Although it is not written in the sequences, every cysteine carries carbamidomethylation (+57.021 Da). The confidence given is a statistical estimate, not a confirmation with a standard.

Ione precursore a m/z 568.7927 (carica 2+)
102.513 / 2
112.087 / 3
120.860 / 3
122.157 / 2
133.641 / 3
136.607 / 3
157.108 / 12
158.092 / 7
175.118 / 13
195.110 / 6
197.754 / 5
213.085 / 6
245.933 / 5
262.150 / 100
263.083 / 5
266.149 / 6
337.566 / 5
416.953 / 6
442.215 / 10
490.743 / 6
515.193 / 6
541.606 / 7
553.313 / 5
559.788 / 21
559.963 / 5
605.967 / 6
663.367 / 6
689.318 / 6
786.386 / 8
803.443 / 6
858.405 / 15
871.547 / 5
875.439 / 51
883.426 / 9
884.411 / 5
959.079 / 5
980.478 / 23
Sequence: RPPPASGPDSR (prob. 99%)
Elemental formula: C47H77N17O16
Explained peaks: Imm-R-NH3 (112.087); y(1)-H2O+ (157.108); y(1)-NH3+ (158.092); y(1)+ (175.118); int(PD) (213.085); y(2)+ (262.150); int(PPA) (266.149); y(9)++ (442.215); y(10)++ (490.743); precursor-H2O++ (559.788); b(7)+ (663.367); y(7)+ (689.318); y(8)+ (786.386); b(9)-NH3+ (858.405); b(9)+ (875.439); y(9)+ (883.426); y(10)+ (980.478)

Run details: Recorded for this sample: run type: standard. Peptide fragmentation: HCD. The peptides are synthetic standards.